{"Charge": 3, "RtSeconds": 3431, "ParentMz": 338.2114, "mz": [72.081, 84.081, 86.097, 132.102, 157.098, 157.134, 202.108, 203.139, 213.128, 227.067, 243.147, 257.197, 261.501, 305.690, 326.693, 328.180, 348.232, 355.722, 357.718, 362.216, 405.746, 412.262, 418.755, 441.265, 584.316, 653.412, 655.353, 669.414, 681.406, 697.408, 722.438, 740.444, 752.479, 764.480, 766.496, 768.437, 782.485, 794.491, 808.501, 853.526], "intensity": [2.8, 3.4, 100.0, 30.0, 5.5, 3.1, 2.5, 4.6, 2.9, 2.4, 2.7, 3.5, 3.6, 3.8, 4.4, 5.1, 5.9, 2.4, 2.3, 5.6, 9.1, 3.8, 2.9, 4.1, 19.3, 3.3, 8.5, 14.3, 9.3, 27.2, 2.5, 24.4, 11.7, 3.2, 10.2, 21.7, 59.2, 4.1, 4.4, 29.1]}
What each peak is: immonium V 72.081, immonium L/I 86.097, y_1 132.102, b_2 157.098, y_2 203.139, b_8++ 405.746, b_9++ 441.265, b_6 584.316
Best hit: VGAREAILAL
Certainty: low, 55%
Competing matches: SPKRDLIAL (very low, 35%)
Another sequence also explains some of the peaks.
Observed mass: 1011.612 Da

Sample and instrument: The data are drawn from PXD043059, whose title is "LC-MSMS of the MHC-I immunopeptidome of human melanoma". Sampled organism(s): Homo sapiens. Tissue or cell lysis in CHAPS buffer, MHC I immunoprecipitation with W6/32 antibody beads, acid elution, C18 stage-tip peptide isolation; nanoLC-MS/MS on Orbitrap (Q Exactive HF / HF-X), positive mode, data-dependent acquisition. Sample details: extract: MHC class I immunoprecipitated peptides. Keep in mind that nobody digested this sample with a protease before measuring it.